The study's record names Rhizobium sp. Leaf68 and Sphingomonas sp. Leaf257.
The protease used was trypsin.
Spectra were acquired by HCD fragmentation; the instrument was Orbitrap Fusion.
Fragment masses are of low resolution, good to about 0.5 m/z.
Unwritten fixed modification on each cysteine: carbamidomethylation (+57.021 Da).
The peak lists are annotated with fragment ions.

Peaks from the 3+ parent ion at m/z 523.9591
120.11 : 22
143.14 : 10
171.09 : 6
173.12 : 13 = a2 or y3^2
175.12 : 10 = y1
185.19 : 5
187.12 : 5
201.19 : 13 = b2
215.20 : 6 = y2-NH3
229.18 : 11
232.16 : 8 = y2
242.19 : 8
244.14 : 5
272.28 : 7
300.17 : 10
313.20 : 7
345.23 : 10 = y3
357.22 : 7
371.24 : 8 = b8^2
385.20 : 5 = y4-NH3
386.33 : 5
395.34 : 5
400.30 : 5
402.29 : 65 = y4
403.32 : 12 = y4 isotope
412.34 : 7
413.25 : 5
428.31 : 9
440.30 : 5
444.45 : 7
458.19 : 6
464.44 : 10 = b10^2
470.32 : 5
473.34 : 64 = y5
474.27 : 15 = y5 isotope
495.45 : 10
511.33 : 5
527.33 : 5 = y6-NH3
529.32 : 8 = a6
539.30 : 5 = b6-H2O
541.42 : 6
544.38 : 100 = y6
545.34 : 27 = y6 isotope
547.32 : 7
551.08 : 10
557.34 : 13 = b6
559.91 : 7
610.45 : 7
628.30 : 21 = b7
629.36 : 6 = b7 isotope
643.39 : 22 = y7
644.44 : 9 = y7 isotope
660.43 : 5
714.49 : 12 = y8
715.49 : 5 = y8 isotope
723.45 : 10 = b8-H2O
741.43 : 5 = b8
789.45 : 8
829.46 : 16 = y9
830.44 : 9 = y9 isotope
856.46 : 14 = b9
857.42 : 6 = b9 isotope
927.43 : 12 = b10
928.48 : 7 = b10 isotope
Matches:
1. VTDAGLAIDAVAAGLGR 99%
Mods: none | Elemental formula: C67H116N20O23 | Monoisotopic mass: 1568.8522 Da | Mass error: +2.1 ppm | Share of listed intensity explained: 71% | Cleavages seen: 12 of 16 | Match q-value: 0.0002 | Stretches of unproven order: V1-T2, D3-L6